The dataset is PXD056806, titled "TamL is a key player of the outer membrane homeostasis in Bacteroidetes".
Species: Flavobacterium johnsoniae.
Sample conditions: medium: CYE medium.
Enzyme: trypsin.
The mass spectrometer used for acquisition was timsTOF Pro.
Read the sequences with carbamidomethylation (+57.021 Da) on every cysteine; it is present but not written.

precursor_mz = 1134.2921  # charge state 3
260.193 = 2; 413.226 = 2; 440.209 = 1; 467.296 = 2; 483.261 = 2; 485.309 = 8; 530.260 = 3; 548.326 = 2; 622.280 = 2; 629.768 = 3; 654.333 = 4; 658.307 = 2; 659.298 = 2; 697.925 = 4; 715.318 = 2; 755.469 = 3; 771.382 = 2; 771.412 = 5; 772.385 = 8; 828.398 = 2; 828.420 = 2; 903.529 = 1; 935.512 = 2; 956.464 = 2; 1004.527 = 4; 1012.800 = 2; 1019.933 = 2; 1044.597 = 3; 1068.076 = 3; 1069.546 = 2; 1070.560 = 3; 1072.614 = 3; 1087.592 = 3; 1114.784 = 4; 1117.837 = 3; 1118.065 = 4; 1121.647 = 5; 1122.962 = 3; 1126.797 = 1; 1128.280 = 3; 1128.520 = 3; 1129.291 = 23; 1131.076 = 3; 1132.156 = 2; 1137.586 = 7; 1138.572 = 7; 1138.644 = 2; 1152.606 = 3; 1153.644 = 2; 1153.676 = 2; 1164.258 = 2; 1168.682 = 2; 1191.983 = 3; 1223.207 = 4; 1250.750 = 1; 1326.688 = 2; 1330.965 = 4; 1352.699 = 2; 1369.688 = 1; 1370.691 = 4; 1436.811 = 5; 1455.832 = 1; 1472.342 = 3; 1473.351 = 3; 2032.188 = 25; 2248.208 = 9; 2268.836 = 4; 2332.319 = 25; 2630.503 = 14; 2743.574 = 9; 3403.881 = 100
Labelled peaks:
  260.19 y2 +LK
  485.31 y4 +PQ
  1153.64 y11
  697.93 y13^2 +KL
  903.53 y17^2
  2032.19 y19 +PE
  2332.32 y22 +ATQ
  1223.21 y23^2 +L
  2630.50 y25 +GQ
  2743.57 y26 +L
  1436.81 y27^2 +E
  1472.34 y28^2 +A
  658.31 b7
  771.38 b8 +L
  828.42 b9 +G
  956.46 b10 +Q
  1069.55 b11 +L
  1369.69 b14 +ATQ
  1068.08 b21^2
  2248.21 b22 +L
  467.30 y4-H2O
  440.21 b5-H2O
  1128.28 precursor-H2O^3
Proposed peptide: TGDALAELGQLATQPEANIIKLPNISASVPQLK (confidence 90%)
PTMs: none
Formula: C150H254N40O49
Theoretical neutral mass: 3399.8613 Da
Matched intensity: 33%
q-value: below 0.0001
Organism: Flavobacterium johnsoniae
Observed mass: 3399.854 Da
Residues the ladder does not order: T1-L5, A12-Q14, P15-E16, A17-I20, P23-V29, P30-Q31, L32-K33